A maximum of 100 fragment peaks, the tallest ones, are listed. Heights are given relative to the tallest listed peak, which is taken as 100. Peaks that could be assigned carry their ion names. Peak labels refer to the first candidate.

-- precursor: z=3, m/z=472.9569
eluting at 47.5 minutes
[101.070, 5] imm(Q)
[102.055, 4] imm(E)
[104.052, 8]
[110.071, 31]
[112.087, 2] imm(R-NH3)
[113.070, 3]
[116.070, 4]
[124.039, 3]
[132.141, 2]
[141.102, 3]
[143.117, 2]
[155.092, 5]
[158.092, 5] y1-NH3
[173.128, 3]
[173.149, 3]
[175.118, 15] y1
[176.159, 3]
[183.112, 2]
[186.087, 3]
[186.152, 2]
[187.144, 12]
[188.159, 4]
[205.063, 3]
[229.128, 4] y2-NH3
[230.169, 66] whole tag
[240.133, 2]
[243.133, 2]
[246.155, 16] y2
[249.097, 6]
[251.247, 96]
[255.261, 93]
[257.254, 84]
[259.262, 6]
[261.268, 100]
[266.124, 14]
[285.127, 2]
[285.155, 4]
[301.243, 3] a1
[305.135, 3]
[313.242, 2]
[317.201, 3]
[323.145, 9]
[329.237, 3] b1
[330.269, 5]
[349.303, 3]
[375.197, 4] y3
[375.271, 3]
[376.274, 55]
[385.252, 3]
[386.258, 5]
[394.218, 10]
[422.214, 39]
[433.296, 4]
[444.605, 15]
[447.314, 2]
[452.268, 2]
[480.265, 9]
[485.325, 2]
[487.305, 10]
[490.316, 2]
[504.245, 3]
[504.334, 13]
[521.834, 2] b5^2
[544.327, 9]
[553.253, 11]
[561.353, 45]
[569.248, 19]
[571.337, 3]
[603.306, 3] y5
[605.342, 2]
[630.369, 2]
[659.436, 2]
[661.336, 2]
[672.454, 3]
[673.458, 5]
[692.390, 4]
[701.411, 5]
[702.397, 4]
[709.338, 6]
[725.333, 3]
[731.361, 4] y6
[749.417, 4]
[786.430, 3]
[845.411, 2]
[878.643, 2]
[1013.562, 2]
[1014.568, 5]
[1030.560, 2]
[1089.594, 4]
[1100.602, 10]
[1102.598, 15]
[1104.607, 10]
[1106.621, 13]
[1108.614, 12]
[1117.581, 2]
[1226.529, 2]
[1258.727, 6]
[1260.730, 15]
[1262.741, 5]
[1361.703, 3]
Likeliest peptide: [TMT6plex]-VK[TMT6plex]QVEEAR
Chance of being right: 90%
Alternative assignments: none close
Elemental formula: C56[13C]8H111N15[15N]2O18 | Error: -0.9 ppm | Intensity explained: 13% | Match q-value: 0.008 | Stretches of unproven order: V4-E5

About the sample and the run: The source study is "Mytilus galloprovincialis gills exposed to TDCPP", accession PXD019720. Organism: Mytilus galloprovincialis. Conditions of this sample: run type: fraction series; material: gills; mixed conditions: control, solvent control (acetone) and TDCPP 10 µg/L at 7 and 28 days; extract: high pH reversed-phase peptide fraction; fraction: fraction 4. Digestion of the proteins employed trypsin. Instrument of acquisition: LTQ Orbitrap Elite.